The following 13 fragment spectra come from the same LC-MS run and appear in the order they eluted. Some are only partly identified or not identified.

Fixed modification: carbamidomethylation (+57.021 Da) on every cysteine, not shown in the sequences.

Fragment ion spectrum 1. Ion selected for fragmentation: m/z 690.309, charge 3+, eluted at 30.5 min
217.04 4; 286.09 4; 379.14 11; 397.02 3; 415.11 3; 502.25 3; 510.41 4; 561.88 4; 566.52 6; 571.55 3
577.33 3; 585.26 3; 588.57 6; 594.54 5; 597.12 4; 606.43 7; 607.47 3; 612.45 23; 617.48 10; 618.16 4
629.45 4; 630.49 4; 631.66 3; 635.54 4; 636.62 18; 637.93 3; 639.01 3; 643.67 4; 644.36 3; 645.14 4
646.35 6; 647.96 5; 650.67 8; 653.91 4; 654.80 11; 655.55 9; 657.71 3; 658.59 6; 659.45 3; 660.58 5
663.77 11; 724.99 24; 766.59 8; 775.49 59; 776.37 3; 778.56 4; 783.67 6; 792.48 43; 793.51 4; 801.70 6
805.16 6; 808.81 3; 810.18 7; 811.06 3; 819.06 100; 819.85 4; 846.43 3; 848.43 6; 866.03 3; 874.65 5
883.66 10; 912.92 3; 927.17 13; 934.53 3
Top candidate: ESSESTNTTIEDEDT(fo)KVR - 0.60 / ESSESTNTT(fo)IEDEDTKVR - 0.10 / ESSESTNT(fo)TIEDEDTKVR - 0.05 / ESSEST(fo)NTTIEDEDTKVR - 0.05 / something else - 0.20
Positional isomers that this scan does not fully resolve.
Peak annotations for the leading candidate: 217.04 -> b2, 612.45 -> y16-H2O 3+, 617.48 -> y10 2+, 646.35 -> y5, 724.99 -> y12 2+, 775.49 -> y6 or y13 2+, 819.06 -> y14 2+, 883.66 -> y15 2+, 927.17 -> y16 2+

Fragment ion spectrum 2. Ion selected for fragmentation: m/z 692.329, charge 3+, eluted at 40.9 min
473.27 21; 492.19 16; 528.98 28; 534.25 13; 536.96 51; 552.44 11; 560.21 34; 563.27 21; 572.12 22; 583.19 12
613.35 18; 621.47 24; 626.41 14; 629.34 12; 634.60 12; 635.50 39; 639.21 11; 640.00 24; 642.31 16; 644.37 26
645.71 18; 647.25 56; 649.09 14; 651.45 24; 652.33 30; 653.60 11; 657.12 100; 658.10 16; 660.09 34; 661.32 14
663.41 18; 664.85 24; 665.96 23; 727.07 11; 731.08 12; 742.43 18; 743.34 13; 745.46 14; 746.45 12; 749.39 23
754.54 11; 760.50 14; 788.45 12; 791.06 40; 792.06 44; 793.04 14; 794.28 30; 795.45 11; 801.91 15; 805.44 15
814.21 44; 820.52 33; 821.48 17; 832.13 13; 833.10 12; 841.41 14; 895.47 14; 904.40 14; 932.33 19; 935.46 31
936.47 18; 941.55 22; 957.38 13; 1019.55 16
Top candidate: FAEHSSSPNVS(fo)GSLSSGLQR - 0.45 / FAEHSSSPNVSGS(fo)LSSGLQR - 0.40 / something else - 0.15
Positional isomers that this scan does not fully resolve.
Peak annotations for the leading candidate: 473.27 -> y4, 528.98 -> b10 2+, 560.21 -> y5, 572.12 -> b5, 647.25 -> y6, 760.50 -> y7, 801.91 -> b16 2+, 904.40 -> y9, 957.38 -> b9, 1019.55 -> y10

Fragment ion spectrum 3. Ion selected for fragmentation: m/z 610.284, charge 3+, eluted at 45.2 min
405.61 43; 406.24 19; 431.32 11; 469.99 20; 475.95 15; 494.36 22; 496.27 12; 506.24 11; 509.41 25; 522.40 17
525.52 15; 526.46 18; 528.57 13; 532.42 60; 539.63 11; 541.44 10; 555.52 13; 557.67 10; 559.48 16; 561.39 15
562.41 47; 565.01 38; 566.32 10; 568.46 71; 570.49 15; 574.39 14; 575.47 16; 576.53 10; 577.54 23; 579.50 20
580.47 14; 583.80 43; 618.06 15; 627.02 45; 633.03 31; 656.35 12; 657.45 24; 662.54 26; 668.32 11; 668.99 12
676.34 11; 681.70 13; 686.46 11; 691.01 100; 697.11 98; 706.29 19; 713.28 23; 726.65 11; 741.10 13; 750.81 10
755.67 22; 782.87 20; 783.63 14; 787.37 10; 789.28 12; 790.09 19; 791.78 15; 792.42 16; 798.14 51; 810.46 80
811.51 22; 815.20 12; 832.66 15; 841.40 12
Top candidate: FS(fo)WGAEGQKPGFGYGGR - 0.60 / (fo)-FSWGAEGQKPGFGYGGR - 0.25 / something else - 0.15
Positional isomers that this scan does not fully resolve.
Peak annotations for the leading candidate: 405.61 -> y8 2+, 469.99 -> y9 2+, 506.24 -> b4, 509.41 -> y5, 562.41 -> y11 2+, 627.02 -> y12 2+, 656.35 -> y6, 662.54 -> y13 2+, 691.01 -> y14 2+, 706.29 -> b6, 713.28 -> y7, 810.46 -> y8, 811.51 -> y8 M+1, 841.40 -> y16 2+

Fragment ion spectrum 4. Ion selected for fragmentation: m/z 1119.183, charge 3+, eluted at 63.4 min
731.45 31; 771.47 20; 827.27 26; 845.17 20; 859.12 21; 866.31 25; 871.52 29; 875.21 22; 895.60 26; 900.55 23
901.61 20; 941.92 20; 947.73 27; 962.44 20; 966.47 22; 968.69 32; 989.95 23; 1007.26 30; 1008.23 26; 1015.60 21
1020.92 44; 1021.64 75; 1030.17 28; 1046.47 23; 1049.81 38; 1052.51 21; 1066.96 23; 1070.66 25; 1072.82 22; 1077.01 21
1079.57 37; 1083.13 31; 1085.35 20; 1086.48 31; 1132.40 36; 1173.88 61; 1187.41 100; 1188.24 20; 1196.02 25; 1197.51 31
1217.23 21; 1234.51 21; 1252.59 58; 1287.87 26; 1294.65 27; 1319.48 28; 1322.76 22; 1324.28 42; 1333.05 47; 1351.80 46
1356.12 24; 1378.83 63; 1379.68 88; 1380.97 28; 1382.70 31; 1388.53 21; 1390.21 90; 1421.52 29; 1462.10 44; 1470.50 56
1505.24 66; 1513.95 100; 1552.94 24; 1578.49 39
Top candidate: EAESCDCLQGFQLTHS(fo)LGGGTGSGM(ox)GTLLISK - 0.40 / EAESCDCLQGFQLTHSLGGGT(fo)GSGM(ox)GTLLISK - 0.25 / EAESCDCLQGFQLT(fo)HSLGGGTGSGM(ox)GTLLISK - 0.20 / something else - 0.15
Positional isomers that this scan does not fully resolve.
Peak annotations for the leading candidate: 731.45 -> y7, 859.12 -> y18 2+, 966.47 -> y20 2+, 1030.17 -> y21 2+, 1079.57 -> y11, 1132.40 -> y23 2+ or b10-H2O, 1196.02 -> y24 2+, 1252.59 -> y25 2+, 1294.65 -> y14, 1351.80 -> y15, 1390.21 -> y27 2+, 1470.50 -> y28 2+, 1505.24 -> b29 2+, 1513.95 -> y29 2+, 1578.49 -> y30 2+

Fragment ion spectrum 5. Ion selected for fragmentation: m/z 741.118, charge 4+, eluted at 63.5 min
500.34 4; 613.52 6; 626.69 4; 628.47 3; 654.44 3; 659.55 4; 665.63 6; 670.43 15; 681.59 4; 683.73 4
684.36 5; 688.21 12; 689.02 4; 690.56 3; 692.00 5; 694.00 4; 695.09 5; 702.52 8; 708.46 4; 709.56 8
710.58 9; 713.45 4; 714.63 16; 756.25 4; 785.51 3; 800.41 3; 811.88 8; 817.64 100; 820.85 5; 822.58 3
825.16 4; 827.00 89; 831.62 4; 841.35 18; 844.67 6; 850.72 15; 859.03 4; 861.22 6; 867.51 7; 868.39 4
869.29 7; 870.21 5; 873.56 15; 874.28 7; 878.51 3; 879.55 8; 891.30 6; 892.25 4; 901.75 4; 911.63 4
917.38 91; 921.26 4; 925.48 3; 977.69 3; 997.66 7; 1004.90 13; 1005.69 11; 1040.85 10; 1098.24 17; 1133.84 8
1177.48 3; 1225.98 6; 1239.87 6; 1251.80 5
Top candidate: not identified

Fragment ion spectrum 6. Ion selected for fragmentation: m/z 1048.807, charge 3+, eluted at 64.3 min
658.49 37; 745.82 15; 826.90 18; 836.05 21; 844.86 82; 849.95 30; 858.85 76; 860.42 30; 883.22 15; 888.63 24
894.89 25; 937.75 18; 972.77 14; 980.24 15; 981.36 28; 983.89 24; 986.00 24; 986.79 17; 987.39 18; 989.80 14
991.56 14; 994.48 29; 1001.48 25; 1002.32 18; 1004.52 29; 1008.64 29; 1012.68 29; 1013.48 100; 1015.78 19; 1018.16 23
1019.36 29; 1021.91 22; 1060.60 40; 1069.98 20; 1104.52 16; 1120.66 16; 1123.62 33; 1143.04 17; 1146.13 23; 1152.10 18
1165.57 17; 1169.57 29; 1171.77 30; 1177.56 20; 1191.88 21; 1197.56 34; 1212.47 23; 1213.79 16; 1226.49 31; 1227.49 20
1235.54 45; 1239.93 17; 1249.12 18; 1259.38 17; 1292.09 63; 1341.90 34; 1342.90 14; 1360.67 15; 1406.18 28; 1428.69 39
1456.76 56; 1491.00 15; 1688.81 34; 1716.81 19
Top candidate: FWEVISDEHGIDPTGTYHGDS(fo)DLQLER - 0.75 / FWEVISDEHGIDPT(fo)GTYHGDSDLQLER - 0.05 / something else - 0.20
Positional isomers that this scan does not fully resolve.
Peak annotations for the leading candidate: 658.49 -> y5, 858.85 -> y15 2+, 888.63 -> y7, 1001.48 -> y18 2+, 1060.60 -> y9, 1069.98 -> y19 2+, 1177.56 -> b21-H2O 2+, 1197.56 -> y10, 1235.54 -> y22 2+, 1292.09 -> y23 2+, 1341.90 -> y24 2+, 1360.67 -> y11, 1406.18 -> y25 2+, 1428.69 -> b12, 1716.81 -> y15

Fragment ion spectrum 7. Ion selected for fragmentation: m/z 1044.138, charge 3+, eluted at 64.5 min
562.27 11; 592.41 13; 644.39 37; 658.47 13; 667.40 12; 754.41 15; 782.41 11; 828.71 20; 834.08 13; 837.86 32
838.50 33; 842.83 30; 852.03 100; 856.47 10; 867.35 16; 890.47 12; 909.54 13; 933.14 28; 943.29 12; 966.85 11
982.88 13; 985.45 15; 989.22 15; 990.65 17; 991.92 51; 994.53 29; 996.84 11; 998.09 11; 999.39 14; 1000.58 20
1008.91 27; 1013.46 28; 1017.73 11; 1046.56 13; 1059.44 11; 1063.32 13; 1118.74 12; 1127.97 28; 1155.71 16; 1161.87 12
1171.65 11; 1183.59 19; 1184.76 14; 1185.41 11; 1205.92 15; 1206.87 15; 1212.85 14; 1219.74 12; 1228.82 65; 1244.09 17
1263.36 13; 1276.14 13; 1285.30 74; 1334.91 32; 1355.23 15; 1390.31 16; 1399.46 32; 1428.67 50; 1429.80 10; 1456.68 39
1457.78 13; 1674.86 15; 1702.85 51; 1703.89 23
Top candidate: FWEVISDEHGIDPTGTYHGDS(fo)DLQLDR - 0.85 / something else - 0.15
Formula: C137H196N36O49
Bonds covered: 14 of 26
Peak annotations: 562.27 -> b4, 592.41 -> y10 2+, 644.39 -> y5, 754.41 -> b13-H2O 2+, 842.83 -> b15 2+, 852.03 -> y15 2+, 856.47 -> y7-H2O, 909.54 -> y16 2+, 994.53 -> y18 2+, 1046.56 -> y9, 1063.32 -> y19 2+, 1127.97 -> y20 2+, 1183.59 -> y10, 1184.76 -> y10 M+1, 1185.41 -> y21 2+, 1219.74 -> y22-H2O 2+, 1228.82 -> y22 2+, 1244.09 -> b22 2+, 1285.30 -> y23 2+, 1334.91 -> y24 2+, 1399.46 -> y25 2+, 1428.67 -> b12, 1429.80 -> b12 M+1, 1702.85 -> y15, 1703.89 -> y15 M+1

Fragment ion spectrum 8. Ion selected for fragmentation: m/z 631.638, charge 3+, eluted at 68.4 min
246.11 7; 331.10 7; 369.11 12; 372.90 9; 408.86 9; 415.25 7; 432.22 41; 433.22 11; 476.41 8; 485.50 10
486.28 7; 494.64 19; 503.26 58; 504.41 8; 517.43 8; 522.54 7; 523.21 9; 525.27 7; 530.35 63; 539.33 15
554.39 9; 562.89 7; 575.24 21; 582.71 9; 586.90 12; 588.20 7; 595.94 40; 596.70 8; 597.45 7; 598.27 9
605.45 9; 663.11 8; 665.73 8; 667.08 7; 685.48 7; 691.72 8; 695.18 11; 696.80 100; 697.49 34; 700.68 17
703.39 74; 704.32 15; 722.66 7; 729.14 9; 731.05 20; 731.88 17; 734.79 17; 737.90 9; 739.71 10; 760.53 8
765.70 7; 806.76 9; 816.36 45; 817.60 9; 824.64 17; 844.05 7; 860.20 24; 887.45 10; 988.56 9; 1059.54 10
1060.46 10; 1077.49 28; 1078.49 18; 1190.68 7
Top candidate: AVCMLS(fo)NTTAIAEAWAR - 0.50 / AVCMLSNT(fo)TAIAEAWAR - 0.30 / AVCMLSNTT(fo)AIAEAWAR - 0.05 / something else - 0.15
Positional isomers that this scan does not fully resolve.
Peak annotations for the leading candidate: 246.11 -> y2, 331.10 -> b3, 408.86 -> y7 2+, 415.25 -> y3-NH3, 432.22 -> y3, 433.22 -> y3 M+1, 494.64 -> y9 2+ or b9-H2O 2+, 503.26 -> y4, 504.41 -> y4 M+1, 530.35 -> b10-H2O 2+, 539.33 -> b10 2+, 575.24 -> b5, 586.90 -> b11-H2O 2+, 595.94 -> b11 2+, 703.39 -> y6, 704.32 -> y6 M+1, 816.36 -> y7, 824.64 -> b15 2+, 860.20 -> b16 2+, 887.45 -> y8, 988.56 -> y9, 1060.46 -> b10-NH3, 1077.49 -> b10, 1078.49 -> b10 M+1, 1190.68 -> b11

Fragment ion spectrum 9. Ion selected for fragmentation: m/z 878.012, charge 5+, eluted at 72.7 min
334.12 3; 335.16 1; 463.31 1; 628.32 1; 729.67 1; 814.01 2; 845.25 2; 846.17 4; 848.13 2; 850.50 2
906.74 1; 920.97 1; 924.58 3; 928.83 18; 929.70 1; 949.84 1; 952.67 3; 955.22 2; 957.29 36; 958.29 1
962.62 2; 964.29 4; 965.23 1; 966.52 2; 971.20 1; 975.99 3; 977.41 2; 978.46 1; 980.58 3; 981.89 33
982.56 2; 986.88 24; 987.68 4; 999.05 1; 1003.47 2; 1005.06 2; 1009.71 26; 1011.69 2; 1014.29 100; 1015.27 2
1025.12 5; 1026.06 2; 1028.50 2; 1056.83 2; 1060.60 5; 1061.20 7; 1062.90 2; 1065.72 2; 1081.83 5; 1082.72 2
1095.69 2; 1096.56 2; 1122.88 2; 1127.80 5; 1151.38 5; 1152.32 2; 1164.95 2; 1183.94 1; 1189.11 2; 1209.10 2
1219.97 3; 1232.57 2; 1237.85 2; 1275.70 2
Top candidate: FWEVISDEHGIDPTGTYHGDSDLQLDRISVYYNEATGGK selected as M+1 - 0.45 / FWEVISDEHGIDPTGTYHGDSDLQLDRISVYYN(deam)EATGGK - 0.35 / something else - 0.20
The extra dalton could be deamidation or an isotope peak.
Peak annotations for the leading candidate: 334.12 -> b2, 814.01 -> b14 2+, 986.88 -> y27 3+, 1151.38 -> y21 2+

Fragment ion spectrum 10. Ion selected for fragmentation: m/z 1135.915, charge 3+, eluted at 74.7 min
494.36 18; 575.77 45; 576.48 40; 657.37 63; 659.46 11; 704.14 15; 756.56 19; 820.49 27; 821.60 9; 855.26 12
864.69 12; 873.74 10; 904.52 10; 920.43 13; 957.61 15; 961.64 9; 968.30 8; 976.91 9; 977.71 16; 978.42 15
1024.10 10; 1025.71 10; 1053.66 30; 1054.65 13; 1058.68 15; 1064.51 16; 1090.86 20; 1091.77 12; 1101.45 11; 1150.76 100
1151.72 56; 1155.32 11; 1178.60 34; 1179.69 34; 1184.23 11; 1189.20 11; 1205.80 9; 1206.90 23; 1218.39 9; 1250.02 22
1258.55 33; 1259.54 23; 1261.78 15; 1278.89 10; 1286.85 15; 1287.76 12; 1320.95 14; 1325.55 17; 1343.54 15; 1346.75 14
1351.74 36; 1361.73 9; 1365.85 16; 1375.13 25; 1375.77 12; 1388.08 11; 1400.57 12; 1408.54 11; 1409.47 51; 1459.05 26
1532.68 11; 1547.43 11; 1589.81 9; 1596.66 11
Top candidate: TIQFVDWCPTGFKVGIN(deam)YQPPTVVPGGDLAK - 0.80 / something else - 0.20
Peak annotations: 575.77 -> y12 2+, 657.37 -> y7, 756.56 -> y8, 977.71 -> y19 2+, 1053.66 -> y11, 1054.65 -> y11 M+1, 1064.51 -> b18 2+, 1150.76 -> y12, 1151.72 -> y12 M+1, 1178.60 -> y23 2+, 1258.55 -> y24 2+, 1261.78 -> y13-NH3, 1278.89 -> y13, 1351.74 -> y25 2+, 1375.13 -> b24 2+, 1409.47 -> y26 2+, 1459.05 -> y27 2+, 1532.68 -> y28 2+, 1596.66 -> y29 2+

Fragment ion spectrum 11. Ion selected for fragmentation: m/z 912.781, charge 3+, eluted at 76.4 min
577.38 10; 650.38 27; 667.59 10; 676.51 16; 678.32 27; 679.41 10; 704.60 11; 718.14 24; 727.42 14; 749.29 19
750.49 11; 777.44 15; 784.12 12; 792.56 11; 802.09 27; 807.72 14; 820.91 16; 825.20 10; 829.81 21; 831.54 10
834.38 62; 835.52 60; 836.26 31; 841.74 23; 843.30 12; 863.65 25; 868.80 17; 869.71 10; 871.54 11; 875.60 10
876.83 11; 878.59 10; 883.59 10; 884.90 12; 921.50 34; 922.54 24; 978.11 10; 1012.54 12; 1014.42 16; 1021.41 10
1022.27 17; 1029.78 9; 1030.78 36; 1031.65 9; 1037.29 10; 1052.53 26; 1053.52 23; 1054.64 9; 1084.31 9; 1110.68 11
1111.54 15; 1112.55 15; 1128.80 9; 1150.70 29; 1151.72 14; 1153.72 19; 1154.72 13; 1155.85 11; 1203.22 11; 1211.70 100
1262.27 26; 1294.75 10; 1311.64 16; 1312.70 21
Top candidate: LTTPTYGDLNHLVSATMSGVTT(fo)CLR - 0.30 / LTTPTYGDLNHLVSATMSGVT(fo)TCLR - 0.10 / something else - 0.60
Positional isomers that this scan does not fully resolve.
Peak annotations for the leading candidate: 577.38 -> y4 or y10 2+, 678.32 -> y5, 679.41 -> y5 M+1, 777.44 -> y6, 792.56 -> b15 2+, 834.38 -> y7, 921.50 -> y8, 922.54 -> y8 M+1, 1030.78 -> y19 2+, 1052.53 -> y9, 1311.64 -> y12

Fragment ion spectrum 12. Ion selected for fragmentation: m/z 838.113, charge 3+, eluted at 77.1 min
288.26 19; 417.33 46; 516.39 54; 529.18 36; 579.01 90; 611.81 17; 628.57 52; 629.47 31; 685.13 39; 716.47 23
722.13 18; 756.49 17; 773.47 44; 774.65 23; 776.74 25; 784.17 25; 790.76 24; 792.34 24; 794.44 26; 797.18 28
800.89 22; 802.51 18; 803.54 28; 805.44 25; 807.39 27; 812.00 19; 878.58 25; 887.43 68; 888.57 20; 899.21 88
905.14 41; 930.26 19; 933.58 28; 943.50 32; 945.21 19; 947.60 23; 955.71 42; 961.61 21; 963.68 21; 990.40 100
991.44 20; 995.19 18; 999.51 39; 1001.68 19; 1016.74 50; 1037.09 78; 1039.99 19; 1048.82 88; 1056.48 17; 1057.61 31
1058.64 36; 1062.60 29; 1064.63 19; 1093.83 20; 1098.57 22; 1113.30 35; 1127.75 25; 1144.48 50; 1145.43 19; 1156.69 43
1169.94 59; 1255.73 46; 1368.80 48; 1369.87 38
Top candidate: S(fo)VYAHFPINVVIQENGSLVEIR - 0.45 / (fo)-SVYAHFPINVVIQENGSLVEIR - 0.20 / something else - 0.35
Positional isomers that this scan does not fully resolve.
Peak annotations for the leading candidate: 288.26 -> y2, 417.33 -> y3, 516.39 -> y4, 579.01 -> b10 2+, 628.57 -> b11 2+, 685.13 -> b12 2+, 716.47 -> y6, 756.49 -> y7-NH3, 773.47 -> y7, 774.65 -> y7 M+1, 776.74 -> y14-H2O 2+, 887.43 -> y8, 888.57 -> y8 M+1, 899.21 -> b16 2+, 933.58 -> b17-H2O 2+, 943.50 -> b8, 1016.74 -> y9, 1048.82 -> b19 2+, 1057.61 -> b9, 1113.30 -> b20 2+, 1144.48 -> y10, 1145.43 -> y10 M+1, 1156.69 -> b10, 1169.94 -> b21 2+, 1255.73 -> b11, 1368.80 -> b12, 1369.87 -> b12 M+1

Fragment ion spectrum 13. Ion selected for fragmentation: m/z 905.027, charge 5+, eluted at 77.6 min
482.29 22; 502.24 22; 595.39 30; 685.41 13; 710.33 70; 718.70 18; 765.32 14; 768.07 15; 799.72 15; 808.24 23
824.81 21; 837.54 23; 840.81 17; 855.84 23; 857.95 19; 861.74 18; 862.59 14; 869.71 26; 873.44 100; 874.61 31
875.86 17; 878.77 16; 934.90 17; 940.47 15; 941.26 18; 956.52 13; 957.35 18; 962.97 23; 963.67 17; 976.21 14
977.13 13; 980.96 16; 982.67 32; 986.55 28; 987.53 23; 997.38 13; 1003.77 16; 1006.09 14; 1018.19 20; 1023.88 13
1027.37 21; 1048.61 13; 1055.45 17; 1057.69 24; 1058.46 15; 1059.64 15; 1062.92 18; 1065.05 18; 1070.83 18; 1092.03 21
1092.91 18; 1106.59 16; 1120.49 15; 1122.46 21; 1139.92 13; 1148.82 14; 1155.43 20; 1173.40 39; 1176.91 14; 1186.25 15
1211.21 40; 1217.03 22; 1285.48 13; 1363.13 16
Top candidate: VSDTVVEPYNATLSVHQLVENTDETYSIDNEALYDICFR selected as M+1 - 0.55 / VSDTVVEPYN(deam)ATLSVHQLVENTDETYSIDNEALYDICFR - 0.15 / VSDTVVEPYNATLSVHQ(deam)LVENTDETYSIDNEALYDICFR - 0.05 / VSDTVVEPYNATLSVHQLVENTDETYSIDN(deam)EALYDICFR - 0.05 / something else - 0.20
Peak annotations for the leading candidate: 482.29 -> y3, 502.24 -> b5, 595.39 -> y4, 710.33 -> y5, 873.44 -> y6, 874.61 -> y6 M+1, 940.47 -> y15 2+, 982.67 -> y24 3+, 986.55 -> y7, 1027.37 -> b19 2+, 1057.69 -> y8, 1148.82 -> b21 2+

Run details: Species listed for the study: Mus musculus and Rattus norvegicus. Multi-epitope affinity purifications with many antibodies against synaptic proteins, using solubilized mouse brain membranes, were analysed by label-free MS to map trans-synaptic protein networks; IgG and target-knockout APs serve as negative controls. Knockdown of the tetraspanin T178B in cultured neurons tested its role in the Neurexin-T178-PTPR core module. Recorded for this sample: material: brain membrane fraction; treatment: affinity purification with anti-GBRG2; method: Orbitrap Elite, CID top10. Digestion: trypsin. The fragment scans are low resolution (about ±0.5 m/z).